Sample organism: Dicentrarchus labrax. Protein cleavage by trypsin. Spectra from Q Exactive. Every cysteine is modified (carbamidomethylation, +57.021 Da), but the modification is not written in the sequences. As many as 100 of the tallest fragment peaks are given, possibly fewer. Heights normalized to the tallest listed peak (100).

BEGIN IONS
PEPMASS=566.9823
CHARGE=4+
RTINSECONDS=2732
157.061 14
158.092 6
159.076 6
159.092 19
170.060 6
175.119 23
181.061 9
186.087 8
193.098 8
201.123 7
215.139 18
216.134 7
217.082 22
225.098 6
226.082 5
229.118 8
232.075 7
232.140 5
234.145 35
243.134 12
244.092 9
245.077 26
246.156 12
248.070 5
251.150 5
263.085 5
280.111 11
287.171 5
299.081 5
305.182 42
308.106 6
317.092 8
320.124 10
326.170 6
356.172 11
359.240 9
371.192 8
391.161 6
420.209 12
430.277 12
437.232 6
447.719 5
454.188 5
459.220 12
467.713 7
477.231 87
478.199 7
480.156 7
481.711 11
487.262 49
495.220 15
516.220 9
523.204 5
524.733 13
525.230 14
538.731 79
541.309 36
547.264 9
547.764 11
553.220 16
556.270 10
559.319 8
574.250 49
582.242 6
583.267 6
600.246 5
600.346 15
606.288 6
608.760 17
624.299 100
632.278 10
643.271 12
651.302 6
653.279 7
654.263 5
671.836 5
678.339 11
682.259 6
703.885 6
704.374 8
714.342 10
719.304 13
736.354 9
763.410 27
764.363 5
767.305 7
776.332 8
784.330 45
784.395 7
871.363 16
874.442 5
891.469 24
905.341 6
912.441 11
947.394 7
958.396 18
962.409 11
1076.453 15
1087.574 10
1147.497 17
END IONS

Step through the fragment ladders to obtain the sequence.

Precursor (4+) at m/z 566.9823: neutral mass 2263.900 Da.

The y-ion series, read from the C-terminus, with a start of 19.018 (water plus a proton):
y2 234.145: +215.127 = perhaps K + S (order unknown)
y3 305.182: +71.037 = A
y4 420.209: +115.027 = D
y5 477.231: +57.022 = G
y6 624.299: +147.068 = F
y7 784.330: +160.031 = C(+57.02)
y8 871.363: +87.033 = S
y9 958.396: +87.033 = S
The last y ion falls 1306.51 short of MH+, which corresponds to residues left unassigned

The b series is read from the N-terminus and starts from a proton (1.007):
b2 245.077: +244.070 = perhaps D + E, or M(+15.99) + P (order unknown)
b4 495.220: +250.143 = perhaps H + L/I (order unknown)
b5 632.278: +137.058 = H
b6 719.304: +87.026 = S
b7 776.332: +57.028 = G
b8 962.409: +186.077 = W
b9 1076.453: +114.044 = N
b10 1147.497: +71.044 = A

b 1147.497 plus y 958.396 differs from the neutral mass plus two protons by 160.02 = C(+57.02)

Combined: {244.070}{250.143}HSGWNACSSCFGDA{215.127}. These steps give only the mass of each gap.

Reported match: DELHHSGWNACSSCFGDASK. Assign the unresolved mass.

- DE: calculated 244.070, observed 244.070
- LH: calculated 250.143, observed 250.143
- SK: calculated 215.127, observed 215.127
Total: 2263.901 Da calculated, 2263.900 Da from the precursor.

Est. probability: 0.99
Peak annotations: internal-NA-CO at 158.092, internal-AS at 159.076, Imm-W at 159.092, internal-NA at 186.087, internal-EL-CO at 215.139, y2-H2O at 216.134, a2 at 217.082, internal-HS at 225.098, internal-AC at 232.075, y2 at 234.145, internal-EL at 243.134, internal-GDA at 244.092, b2 at 245.077, internal-CS at 248.070, internal-LH at 251.150, internal-CF-CO at 280.111, y3-H2O at 287.171, y3 at 305.182, internal-CF at 308.106, internal-FGD at 320.124, internal-FGDA at 391.161, y4 at 420.209, y5-H2O at 459.220, y5 at 477.231, internal-CFGD at 480.156, b8^2 at 481.711, b4 at 495.220, b9^2 at 538.731, b10^2 at 574.250, y6-H2O at 606.288, y6 at 624.299, b5 at 632.278, b11^2 at 654.263, b6 at 719.304, y7-NH3 at 767.305, b7 at 776.332, y7 at 784.330, y8 at 871.363, y9 at 958.396, b8 at 962.409, b9 at 1076.453, b10 at 1147.497